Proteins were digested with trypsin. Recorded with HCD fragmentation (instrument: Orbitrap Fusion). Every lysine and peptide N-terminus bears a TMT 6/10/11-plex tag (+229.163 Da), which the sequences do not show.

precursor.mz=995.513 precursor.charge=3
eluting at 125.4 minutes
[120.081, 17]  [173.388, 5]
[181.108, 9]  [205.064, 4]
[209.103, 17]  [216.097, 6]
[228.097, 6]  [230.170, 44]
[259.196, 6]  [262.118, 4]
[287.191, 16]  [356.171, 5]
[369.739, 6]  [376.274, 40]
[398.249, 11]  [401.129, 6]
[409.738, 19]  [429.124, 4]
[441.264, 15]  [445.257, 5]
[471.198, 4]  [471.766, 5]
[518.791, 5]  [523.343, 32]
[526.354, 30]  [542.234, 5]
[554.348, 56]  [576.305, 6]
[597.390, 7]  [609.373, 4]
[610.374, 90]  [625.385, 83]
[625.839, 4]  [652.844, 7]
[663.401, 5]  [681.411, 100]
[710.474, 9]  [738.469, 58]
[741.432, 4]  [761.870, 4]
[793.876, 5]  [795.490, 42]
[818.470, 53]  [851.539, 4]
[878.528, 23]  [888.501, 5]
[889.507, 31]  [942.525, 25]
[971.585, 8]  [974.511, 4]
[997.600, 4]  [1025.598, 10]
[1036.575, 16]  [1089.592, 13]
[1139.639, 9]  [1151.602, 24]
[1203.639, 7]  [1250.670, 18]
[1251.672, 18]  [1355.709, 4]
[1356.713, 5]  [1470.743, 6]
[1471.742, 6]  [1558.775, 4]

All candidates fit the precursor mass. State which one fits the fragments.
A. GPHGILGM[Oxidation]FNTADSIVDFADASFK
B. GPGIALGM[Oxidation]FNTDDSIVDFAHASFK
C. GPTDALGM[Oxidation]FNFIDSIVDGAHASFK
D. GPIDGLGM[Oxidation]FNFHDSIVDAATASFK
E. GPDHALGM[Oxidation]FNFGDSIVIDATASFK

Option B.

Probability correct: 0.99
Annotation: F immonium 120.08 | int. AH-CO 181.11 | int. GM[Oxidation] 205.06 | int. AH 209.10 | int. NT 216.10 | cleaved tag 230.17 | a1 259.20 | int. FN 262.12 | b1 287.19 | int. FAH 356.17 | y1 376.27 | y5++ 409.74 | b3 441.26 | y6++ 445.26 | int. DFAH 471.20 | y7++ 518.79 | y2 523.34 | a4 526.35 | b4 554.35 | y8++ 576.31 | a5 597.39 | y3 610.37 | b5 625.39 | y9++ 625.84 | y4-H2O 663.40 | y4 681.41 | a6 710.47 | b6 738.47 | b7 795.49 | y5 818.47 | b8-CH4SO 878.53 | y6 889.51 | b8 942.53 | b9-CH4SO 1025.60 | y7 1036.58 | b9 1089.59 | b10-CH4SO 1139.64 | y8 1151.60 | b10 1203.64 | y9 1250.67 | y9 isotope 1251.67 | b12-CH4SO 1355.71 | b12-CH4SO isotope 1356.71 | b13-CH4SO 1470.74 | b13-CH4SO isotope 1471.74